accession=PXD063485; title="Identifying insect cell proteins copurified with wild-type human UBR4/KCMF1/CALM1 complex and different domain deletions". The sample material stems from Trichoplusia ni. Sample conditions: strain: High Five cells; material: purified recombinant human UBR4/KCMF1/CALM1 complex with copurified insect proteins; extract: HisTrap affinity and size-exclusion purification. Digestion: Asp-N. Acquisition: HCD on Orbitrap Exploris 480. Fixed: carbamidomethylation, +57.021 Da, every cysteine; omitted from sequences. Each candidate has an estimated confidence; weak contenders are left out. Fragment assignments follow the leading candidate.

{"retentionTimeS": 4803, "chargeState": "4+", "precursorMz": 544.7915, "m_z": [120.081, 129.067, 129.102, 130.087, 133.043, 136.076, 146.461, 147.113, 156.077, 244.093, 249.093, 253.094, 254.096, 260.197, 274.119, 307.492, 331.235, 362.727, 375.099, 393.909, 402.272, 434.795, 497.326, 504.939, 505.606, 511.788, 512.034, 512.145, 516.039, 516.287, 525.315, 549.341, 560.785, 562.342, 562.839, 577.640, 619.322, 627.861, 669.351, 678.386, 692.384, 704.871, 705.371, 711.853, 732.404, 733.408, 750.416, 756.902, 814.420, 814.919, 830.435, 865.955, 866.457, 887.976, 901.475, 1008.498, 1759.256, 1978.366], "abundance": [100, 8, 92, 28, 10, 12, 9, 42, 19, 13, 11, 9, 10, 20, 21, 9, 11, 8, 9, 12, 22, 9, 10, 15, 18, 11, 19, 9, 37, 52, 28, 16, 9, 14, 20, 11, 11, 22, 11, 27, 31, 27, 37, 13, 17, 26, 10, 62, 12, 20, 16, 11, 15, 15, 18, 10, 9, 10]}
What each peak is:
y1 +K 147.113
y2 +I 260.197
y3 +A 331.235
y4 +A 402.272
y5 +F 549.341
y6 +E 678.386
y12^2 669.351
y13^2 +A 704.871
y19^4 516.039
b15^2 814.420
y1-18 129.102
y1-17 130.087
int PRIAS 525.315
Imm-F 120.081
y19^4 isotope 516.287
y13^2 isotope 705.371
b15^2 isotope 814.919
Proposed peptides: {"DPRIASKATRAAMEEFAAIK": "90%"}
PTMs: none
Molecular formula: C94H158N28O29S
Error: -4.6 ppm
Matched intensity: 49%
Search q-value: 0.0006
Source protein: SWI/SNF complex subunit SMARCC2 (LOC113499562, A0A7E5W5W6)
Protein positions: 692-711
Residues whose order the peaks leave open: P2-K7, T9-E14